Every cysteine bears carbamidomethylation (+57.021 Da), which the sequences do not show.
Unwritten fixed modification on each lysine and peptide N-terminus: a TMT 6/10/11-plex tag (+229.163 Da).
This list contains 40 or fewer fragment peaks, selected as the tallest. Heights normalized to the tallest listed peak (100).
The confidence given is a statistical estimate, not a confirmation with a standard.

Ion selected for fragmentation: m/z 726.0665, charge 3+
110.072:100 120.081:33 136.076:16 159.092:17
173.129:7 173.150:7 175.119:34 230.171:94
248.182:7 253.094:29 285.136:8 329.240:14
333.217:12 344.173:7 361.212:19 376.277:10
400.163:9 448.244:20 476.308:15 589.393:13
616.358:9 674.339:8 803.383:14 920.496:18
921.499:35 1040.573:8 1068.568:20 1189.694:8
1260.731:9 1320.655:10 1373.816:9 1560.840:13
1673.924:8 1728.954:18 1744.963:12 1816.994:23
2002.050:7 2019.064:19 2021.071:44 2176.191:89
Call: MSPEELASKELAAWR [secure, 99%]
Modified residues: only the fixed ones
Theoretical neutral mass: 2175.1764 Da
Mass error: +0.6 ppm
Intensity explained: 47%
Bond coverage: 10 of 14
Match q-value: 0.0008
From protein: PHD finger protein 3 (PHF3, Q92576)
Location: 1013-1027
Observed mass: 2175.178 Da
Annotated peaks: 175.119 -> y1; 616.358 -> y5; 1189.694 -> y8; 1260.731 -> y9; 1373.816 -> y10; 1728.954 -> y13; 361.212 -> b1; 448.244 -> b2; 674.339 -> b4; 803.383 -> b5; 1560.840 -> b10; 1673.924 -> b11; 1744.963 -> b12; 344.173 -> y2-NH3; 333.217 -> a1; 2176.191 -> p; 159.092 -> immonium W; 230.171 -> intact tag

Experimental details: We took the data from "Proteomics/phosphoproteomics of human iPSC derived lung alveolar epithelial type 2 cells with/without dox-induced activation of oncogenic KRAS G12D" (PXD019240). The sample was prepared from Homo sapiens. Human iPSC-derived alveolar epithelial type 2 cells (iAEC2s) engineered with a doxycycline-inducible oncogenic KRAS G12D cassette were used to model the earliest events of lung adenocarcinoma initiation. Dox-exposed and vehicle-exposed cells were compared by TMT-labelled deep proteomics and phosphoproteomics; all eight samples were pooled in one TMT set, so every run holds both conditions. Sample conditions: strain: iPSC line with NKX2-1 GFP and SFTPC tdTomato reporters; material: iPSC-derived alveolar epithelial type 2 cells; genotype: doxycycline-inducible KRAS G12D in AAVS1; extract: whole proteome; tmt mix: doxycycline vs vehicle. The proteins were cleaved with trypsin. Acquisition was done on Q Exactive HF-X. Note that fragments of known charge are reported as if singly charged.